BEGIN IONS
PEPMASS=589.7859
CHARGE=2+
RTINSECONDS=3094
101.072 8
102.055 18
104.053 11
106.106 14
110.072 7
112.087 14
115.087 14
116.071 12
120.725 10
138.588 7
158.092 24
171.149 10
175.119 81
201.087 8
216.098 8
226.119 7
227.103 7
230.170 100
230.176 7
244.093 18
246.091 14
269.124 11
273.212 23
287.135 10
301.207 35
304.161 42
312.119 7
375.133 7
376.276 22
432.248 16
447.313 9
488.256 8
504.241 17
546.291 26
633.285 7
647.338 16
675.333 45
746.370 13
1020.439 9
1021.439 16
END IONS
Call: (+229.16)-AMNEAEER [almost certain]
PTMs: a TMT 6/10/11-plex tag on the N-terminus
Chemical formula: C44[13C]4H80N13[15N]O18S
Theoretical neutral mass: 1177.5600 Da
Precursor error: -2.4 ppm
Backbone bonds with an ion: 7 of 7
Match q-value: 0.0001
Order not shown by the fragments: none
Peak identities: 102.055 = E immonium | 104.053 = M immonium | 112.087 = R-NH3 immonium | 158.092 = y1-NH3 | 175.119 = y1 | 201.087 = int. EA | 216.098 = int. NE-CO | 230.170 = cleaved tag | 244.093 = int. NE | 246.091 = int. MN | 273.212 = a1 | 287.135 = y2-NH3 | 301.207 = b1 | 304.161 = y2 | 375.133 = int. MNE | 432.248 = b2 | 504.241 = y4 | 546.291 = b3 | 633.285 = y5 | 647.338 = a4 | 675.333 = b4 | 746.370 = b5

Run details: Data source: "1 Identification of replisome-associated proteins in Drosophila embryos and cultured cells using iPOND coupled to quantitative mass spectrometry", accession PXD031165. Organism: Drosophila melanogaster. Experimental condition: material: whole embryos; time: 3-5 h after egg laying (post-MZT); extract: iPOND streptavidin pull-down of EdU-labelled nascent chromatin; multiplexed conditions: EdU pulse and thymidine chase replicates. The enzyme used for digestion was trypsin. Dissociation method: HCD.